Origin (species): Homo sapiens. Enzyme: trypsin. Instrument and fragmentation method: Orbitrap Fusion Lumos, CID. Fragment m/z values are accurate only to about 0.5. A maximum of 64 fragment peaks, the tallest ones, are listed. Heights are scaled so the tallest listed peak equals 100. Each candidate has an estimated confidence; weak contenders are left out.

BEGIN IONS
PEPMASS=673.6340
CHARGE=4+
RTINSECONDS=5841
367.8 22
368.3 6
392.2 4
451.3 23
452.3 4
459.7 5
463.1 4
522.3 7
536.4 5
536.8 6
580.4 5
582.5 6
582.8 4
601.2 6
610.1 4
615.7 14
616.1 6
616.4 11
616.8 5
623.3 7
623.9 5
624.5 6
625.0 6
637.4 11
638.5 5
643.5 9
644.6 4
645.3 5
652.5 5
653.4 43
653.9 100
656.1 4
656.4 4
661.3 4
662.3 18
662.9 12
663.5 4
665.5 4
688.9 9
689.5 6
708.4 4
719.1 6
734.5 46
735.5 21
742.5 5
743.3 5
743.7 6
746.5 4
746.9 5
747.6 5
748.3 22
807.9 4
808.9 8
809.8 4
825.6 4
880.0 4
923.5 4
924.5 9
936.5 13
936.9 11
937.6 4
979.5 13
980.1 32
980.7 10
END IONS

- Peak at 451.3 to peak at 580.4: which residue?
  The difference is 129.1, which corresponds to glutamate (E), residue mass 129.0.

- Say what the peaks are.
  * 367.8 = y4^2
* 451.3 = y1
* 452.3 = y1 M+1
* 580.4 = y2
* 637.4 = y3
* 638.5 = y3 M+1
* 688.9 = y7^2
* 734.5 = y4
* 735.5 = y4 M+1
* 746.5 = y8^2
* 825.6 = b4
* 924.5 = b5
* 979.5 = b11^2

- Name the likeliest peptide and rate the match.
  - [+304.2071]-MFEIVFEDPK[+304.2071]IPGEK[+304.2071] - 99%

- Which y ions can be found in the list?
  y1, y2, y3, y4, y7 and y8.

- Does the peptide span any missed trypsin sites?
  1 skipped, after K10.

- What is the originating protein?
  Bifunctional glutamate/proline--tRNA ligase (EPRS1, P07814), residues 1251 to 1265.

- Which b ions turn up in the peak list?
  b4, b5 and b11.